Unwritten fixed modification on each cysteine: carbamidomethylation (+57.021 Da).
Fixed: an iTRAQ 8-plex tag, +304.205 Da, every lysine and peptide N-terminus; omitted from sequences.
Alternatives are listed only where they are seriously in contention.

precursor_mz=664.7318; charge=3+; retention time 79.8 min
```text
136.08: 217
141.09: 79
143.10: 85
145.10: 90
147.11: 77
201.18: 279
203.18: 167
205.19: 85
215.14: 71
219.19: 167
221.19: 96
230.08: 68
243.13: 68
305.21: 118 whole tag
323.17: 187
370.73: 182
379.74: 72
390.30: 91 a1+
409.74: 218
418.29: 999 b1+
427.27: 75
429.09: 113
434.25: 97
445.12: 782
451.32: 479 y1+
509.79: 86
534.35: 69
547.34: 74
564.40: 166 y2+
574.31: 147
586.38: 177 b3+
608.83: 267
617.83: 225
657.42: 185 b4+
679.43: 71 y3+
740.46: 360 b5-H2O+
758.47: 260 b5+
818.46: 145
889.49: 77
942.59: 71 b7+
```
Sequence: LPAATLALEEDLK
Estimated confidence: 0.99
PTMs: only the fixed ones; Theoretical neutral mass: 1991.1764 Da; Precursor error: -1.4 ppm; Share of listed intensity explained: 41%; Backbone bonds with an ion: 8 of 12; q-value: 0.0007; Order not fixed by the main ion series: P2-A3, L6-A7, L8-E10

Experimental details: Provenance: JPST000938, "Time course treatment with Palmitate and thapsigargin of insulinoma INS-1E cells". The sample was obtained from Rattus rattus. Sample conditions: material: INS-1E insulinoma cells; strain: INS-1E. Proteins were cut into peptides with trypsin. Fragmentation by HCD; spectra measured on LTQ Orbitrap Velos.